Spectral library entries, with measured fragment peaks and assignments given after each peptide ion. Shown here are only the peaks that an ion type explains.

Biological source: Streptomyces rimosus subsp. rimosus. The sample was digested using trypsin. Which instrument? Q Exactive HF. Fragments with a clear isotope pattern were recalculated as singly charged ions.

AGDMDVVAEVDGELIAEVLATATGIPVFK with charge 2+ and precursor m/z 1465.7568
<peaks>
244.093,"3" b3
247.075,"4" int. DM
294.182,"19" y2
314.170,"3" int. DVV
344.197,"4" int. PVF
346.143,"7" int. MDV
362.101,"3" int. DMD
415.185,"3" int. AEVD
419.123,"4" int. GDMD
472.150,"12" b5-H2O
490.161,"15" b5
490.304,"100" y4
561.236,"6" a6
571.216,"6" b6-H2O
589.230,"27" b6
603.387,"3" y5
660.409,"11" y6
688.298,"18" b7
759.335,"11" b8
761.458,"14" y7
832.495,"13" y8
870.371,"4" b9-H2O
888.379,"17" b9
933.543,"15" y9
987.445,"8" b10
1004.586,"15" y10
1102.485,"4" b11
1117.667,"17" y11
1288.539,"7" b13
1345.776,"11" y13
1401.628,"5" b14
1416.816,"31" y14
1514.721,"3" b15
1529.895,"18" y15
1642.991,"10" y16
1772.018,"3" y17
1829.040,"15" y18
1944.069,"24" y19
2043.155,"15" y20
2172.198,"6" y21
2243.227,"20" y22
2342.281,"7" y23
</peaks>
Estimated confidence: 99%

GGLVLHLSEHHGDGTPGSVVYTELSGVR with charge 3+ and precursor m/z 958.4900
<peaks>
228.135,"19" b3
251.151,"4" int. LH
299.208,"8" a4
327.204,"14" b4
341.182,"4" int. PGSV
418.241,"4" y4
531.327,"8" y5
549.352,"6" a6
577.348,"13" b6
660.371,"4" y6
662.440,"3" a7
690.435,"11" b7
761.417,"14" y7
906.508,"4" b9
924.481,"33" y8
952.494,"4" prec-H2O³⁺
1023.551,"31" y9
1043.569,"16" b10
1122.620,"9" y10
1180.629,"4" b11
1237.650,"4" b12
1266.667,"12" y12
1345.705,"3" y13-H2O
1352.675,"12" b13
1363.725,"100" y13
1409.697,"10" b14
1492.732,"43" b15-H2O
1510.743,"17" b15
1521.792,"15" y15
1636.816,"5" y16
1664.825,"4" b17
1693.844,"21" y17
1733.838,"11" b18-H2O
1751.849,"5" b18
1830.902,"31" y18
1949.984,"9" b20
1967.961,"8" y19
2184.037,"16" y21
2279.106,"5" y22-H2O
2297.120,"21" y22
2416.175,"8" y23-H2O
2434.182,"40" y23
2529.245,"5" y24-H2O
2547.260,"14" y24
2873.469,"27" prec
</peaks>
Estimated confidence: 99%

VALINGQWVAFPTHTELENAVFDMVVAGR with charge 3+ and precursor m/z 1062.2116
<peaks>
284.197,"100" b3
300.130,"15" int. NGQ
303.177,"18" y3
402.245,"21" y4
632.355,"56" y6
679.345,"13" int. PTHTEL
747.374,"31" y7
894.447,"99" y8
1064.555,"29" y10
1178.598,"50" y11
1307.639,"56" y12
1420.722,"41" y13
1549.765,"37" y14
1650.813,"61" y15
1769.852,"15" y16-H2O
1787.873,"20" y16
1888.917,"19" y17
1967.958,"38" y18-H2O
1985.988,"43" y18
2116.027,"15" y19-NH3
2133.042,"86" y19
2186.065,"25" y20-H2O
2204.080,"83" y20
2285.125,"14" y21-H2O
2303.146,"53" y21
2472.211,"15" y22-NH3
2600.268,"19" y23-NH3
2674.307,"52" y24
2771.329,"28" y25-NH3
2788.349,"88" y25
2901.429,"28" y26
</peaks>
Estimated confidence: 99%

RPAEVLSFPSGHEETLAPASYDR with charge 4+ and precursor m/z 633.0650
<peaks>
175.119,"17" y1
197.129,"9" int. TL-H2O
215.139,"14" int. TL
454.242,"7" b4
540.242,"23" y4
553.312,"12" b5
611.280,"29" y5
666.398,"7" b6
708.332,"100" y6
735.417,"14" b7-H2O
753.428,"13" b7
779.368,"6" y7
872.504,"7" a8
900.494,"17" b8
1141.599,"4" b11
1250.666,"7" a12
1251.589,"5" y11
1278.664,"12" b12
1407.704,"20" b13
1536.746,"28" b14
1619.784,"59" b15-H2O
1629.751,"14" y15
1637.796,"37" b15
1722.878,"5" a16
1732.870,"10" b16-H2O
1750.893,"9" b16
1821.918,"6" b17
</peaks>
Estimated confidence: 99%

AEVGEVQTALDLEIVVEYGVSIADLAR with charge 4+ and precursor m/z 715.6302
<peaks>
199.144,"9" int. VV
201.087,"29" b2
201.124,"19" int. SI
213.160,"9" int. IV
215.139,"9" int. LE-CO
228.135,"7" int. VQ
229.117,"23" int. EV
243.134,"15" int. LE
246.157,"9" y2
286.140,"13" int. EVG
300.155,"19" b3
328.184,"10" int. VVE
342.205,"9" int. LDL
357.176,"6" b4
358.162,"11" int. DLE
359.241,"37" y3
471.247,"12" int. LDLE
474.268,"28" y4
486.219,"14" b5
545.305,"81" y5
557.294,"5" a6
585.284,"13" b6
658.391,"30" y6
685.353,"6" a7
713.345,"8" b7
745.421,"100" y7
786.401,"11" a8
796.385,"5" b8-H2O
814.393,"14" b8
844.488,"18" y8
867.432,"11" b9-H2O
885.429,"12" b9
901.513,"62" y9
980.508,"6" b10-H2O
998.519,"9" b10
1064.576,"48" y10
1113.542,"22" b11
1193.618,"34" y11
1226.623,"5" b12
1292.689,"25" y12
1337.663,"5" b13-H2O
1355.671,"19" b13
1391.754,"8" y13
1468.754,"7" b14
</peaks>
Estimated confidence: 99%